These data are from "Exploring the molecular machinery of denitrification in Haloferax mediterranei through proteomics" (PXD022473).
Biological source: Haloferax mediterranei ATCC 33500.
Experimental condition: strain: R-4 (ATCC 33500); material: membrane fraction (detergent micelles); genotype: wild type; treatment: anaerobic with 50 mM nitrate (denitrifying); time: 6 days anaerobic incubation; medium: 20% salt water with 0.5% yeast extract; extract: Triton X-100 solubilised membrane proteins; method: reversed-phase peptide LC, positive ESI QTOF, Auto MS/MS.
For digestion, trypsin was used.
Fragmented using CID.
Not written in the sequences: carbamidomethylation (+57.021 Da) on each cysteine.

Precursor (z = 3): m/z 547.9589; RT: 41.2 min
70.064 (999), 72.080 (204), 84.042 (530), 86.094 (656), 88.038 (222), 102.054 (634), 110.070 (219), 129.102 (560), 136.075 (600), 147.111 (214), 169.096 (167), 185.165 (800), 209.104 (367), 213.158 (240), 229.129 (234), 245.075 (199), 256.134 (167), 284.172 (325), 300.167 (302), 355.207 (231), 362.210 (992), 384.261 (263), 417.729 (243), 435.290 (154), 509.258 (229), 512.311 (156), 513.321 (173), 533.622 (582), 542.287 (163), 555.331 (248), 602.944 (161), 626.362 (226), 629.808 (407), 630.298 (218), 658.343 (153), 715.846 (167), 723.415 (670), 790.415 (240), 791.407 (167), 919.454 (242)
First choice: (+43.01)-LVKGAYDEPASIAHK
P(correct): 0.70
Other possibilities: LVK(+43.01)GAYDEPASIAHK - 0.10
Source protein: proline dehydrogenase (yusM, I3R1E5); Protein positions: 159-173; Organism: Haloferax mediterranei; Observed mass: 1640.855 Da
Annotated peaks (top candidate): immonium P (70.064), immonium V (72.080), immonium L/I (86.094), immonium D (88.038), immonium E (102.054), immonium H (110.070), a1 (129.102), immonium Y (136.075), y1 (147.111), int PA (169.096), int AH (209.104), int DE (245.075), y2 (284.172), y3 (355.207), y7^2 (362.210), b3 (384.261), y8-18^2 (417.729), b5 (512.311), precursor-17^3 (542.287), y5 (555.331), y6 (626.362), y12^2 (629.808), y7 (723.415), b7 (790.415), b8 (919.454)